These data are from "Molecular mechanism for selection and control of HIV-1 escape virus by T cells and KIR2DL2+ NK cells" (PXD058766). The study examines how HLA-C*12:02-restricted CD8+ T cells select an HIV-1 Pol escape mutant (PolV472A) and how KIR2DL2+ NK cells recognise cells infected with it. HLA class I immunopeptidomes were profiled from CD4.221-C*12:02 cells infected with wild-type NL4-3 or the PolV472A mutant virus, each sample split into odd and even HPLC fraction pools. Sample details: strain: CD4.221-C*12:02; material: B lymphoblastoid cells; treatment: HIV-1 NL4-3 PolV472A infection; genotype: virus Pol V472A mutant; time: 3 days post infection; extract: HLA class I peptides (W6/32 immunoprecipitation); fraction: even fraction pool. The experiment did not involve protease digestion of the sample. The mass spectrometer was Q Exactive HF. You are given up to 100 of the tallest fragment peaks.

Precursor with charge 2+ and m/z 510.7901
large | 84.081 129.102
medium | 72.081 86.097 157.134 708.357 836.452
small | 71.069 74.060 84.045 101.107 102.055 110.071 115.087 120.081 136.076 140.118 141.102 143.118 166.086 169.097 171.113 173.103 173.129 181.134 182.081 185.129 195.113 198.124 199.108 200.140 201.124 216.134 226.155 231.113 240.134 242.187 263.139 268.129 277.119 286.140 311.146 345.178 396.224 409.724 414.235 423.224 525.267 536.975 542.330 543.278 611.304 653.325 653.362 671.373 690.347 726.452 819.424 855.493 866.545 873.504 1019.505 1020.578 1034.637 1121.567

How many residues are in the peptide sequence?
A total of 9 residues.

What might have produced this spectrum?
AIKPTSKEF - 99%

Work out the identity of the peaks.
166.086 is y1, 423.224 is y3, 611.304 is y5, 708.357 is y6, 836.452 is y7, 185.129 is b2, 726.452 is b7, 855.493 is b8, 277.119 is y2-H2O, 690.347 is y6-H2O, 819.424 is y7-NH3, 409.724 is y7-H2O++, 157.134 is a2, 1020.578 is parent, 268.129 is int PTS-H2O, 286.140 is int PTS, 345.178 is int SKE, 414.235 is int KPTS, 543.278 is int PTSKE, 74.060 is Imm-T, 84.045 is Imm-E-H2O, 84.081 is Imm-K-NH3, 86.097 is Imm-L/I, 101.107 is Imm-K, 102.055 is Imm-E, 120.081 is Imm-F

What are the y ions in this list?
y1, y3, y5, y6 and y7.

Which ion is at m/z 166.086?
That peak, m/z 166.086, is y1: the last residue (F), charge 1+.